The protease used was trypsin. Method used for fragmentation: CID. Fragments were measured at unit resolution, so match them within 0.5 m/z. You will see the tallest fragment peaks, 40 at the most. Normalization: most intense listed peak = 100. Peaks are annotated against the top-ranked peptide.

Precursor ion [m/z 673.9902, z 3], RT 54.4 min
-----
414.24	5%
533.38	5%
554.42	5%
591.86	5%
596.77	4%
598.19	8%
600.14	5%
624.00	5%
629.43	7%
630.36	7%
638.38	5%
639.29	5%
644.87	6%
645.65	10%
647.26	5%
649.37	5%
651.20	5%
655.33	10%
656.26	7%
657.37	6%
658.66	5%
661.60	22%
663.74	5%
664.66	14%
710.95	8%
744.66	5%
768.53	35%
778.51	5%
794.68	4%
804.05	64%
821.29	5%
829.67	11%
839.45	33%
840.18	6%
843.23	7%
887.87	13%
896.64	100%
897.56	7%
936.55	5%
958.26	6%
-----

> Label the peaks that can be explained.
533.38: y(5)
596.77: y(11)++
661.60: y(12)++ +E
710.95: y(13)++ +V
768.53: y(14)++ +D
804.05: y(15)++ +A
839.45: y(16)++ +A
896.64: y(17)++ +N
598.19: y(17)+++
414.24: b(4)
600.14: b(6) +AD
629.43: b(12)++

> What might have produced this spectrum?
DLNAADVEAAMRMVEGTAR
Confidence: firm
Alternatives: none in contention

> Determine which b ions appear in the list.
b4, b6 and b12.

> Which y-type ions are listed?
y5, y11, y12, y13, y14, y15, y16 and y17.

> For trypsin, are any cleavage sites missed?
1 altogether: after R12.

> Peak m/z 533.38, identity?
mz=533.38; ion=y(5); description=the last 5 residues (EGTAR), charge 1+